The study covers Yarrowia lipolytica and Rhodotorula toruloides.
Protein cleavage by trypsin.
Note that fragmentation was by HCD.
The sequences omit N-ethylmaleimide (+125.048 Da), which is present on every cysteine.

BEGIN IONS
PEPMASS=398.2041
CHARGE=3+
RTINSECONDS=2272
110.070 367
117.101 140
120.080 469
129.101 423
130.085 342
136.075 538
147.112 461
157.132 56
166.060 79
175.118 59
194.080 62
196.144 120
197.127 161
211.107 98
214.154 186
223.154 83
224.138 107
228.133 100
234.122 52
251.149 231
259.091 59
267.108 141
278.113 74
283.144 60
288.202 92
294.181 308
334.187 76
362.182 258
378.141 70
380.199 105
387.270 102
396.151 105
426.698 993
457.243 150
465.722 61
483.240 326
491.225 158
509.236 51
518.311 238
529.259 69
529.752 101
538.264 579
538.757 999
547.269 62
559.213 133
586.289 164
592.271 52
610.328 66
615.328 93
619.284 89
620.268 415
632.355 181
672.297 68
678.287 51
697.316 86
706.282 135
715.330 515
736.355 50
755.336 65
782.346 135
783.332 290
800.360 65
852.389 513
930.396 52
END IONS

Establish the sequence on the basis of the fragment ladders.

The precursor, m/z 398.2041 with charge state 3+, has neutral mass 1191.590 Da.

Here is the y series, read from the C-terminus and starting from water plus a proton (19.018):
y1 147.112: +128.094 = K
y2 294.181: +147.069 = F
y3 457.243: +163.062 = Y
y4 586.289: +129.046 = E
y5 715.330: +129.041 = E
y6 852.389: +137.059 = H
What remains between the final y ion and the whole peptide (MH+)? 340.21 = an unresolved gap

b ladder, starting at 1.007 for a proton, read from the N-terminus:
b2 228.133: +227.126 = a gap (could be A + R, or L/I + N, or Q + V, in either order)
b ion 736.355: +508.222 = an unresolved gap
Remainder from the last b ion to MH+ minus water: 438.23 = an unresolved gap

Joining the ladders at b 228.133 and y 852.389: 113.08 = L/I

Reading, N- to C-terminus: [227.126 Da]LHEEYFK (unresolved stretches are given as masses). L stands for leucine or isoleucine, which have the same mass.

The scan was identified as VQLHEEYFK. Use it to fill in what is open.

227.126 = VQ (calculated 227.127)
Total: 1191.592 Da calculated, 1191.590 Da from the precursor.

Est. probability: 99%
Peak assignments: 147.11 (y1) | 294.18 (y2) | 457.24 (y3) | 586.29 (y4) | 715.33 (y5) | 852.39 (y6) | 426.70 (y6(2+)) | 483.24 (y7(2+)) | 547.27 (y8(2+)) | 228.13 (b2) | 736.36 (b6) | 129.10 (y1-H2O) | 130.09 (y1-NH3) | 697.32 (y5-H2O) | 538.26 (y8-H2O(2+)) | 538.76 (y8-NH3(2+)) | 211.11 (b2-NH3) | 223.15 (LH-CO internal) | 251.15 (LH internal) | 259.09 (EE internal) | 267.11 (HE internal) | 378.14 (HEE-H2O internal) | 396.15 (HEE internal) | 509.24 (LHEE internal) | 559.21 (HEEY internal) | 110.07 (immonium H) | 120.08 (immonium F) | 136.08 (immonium Y)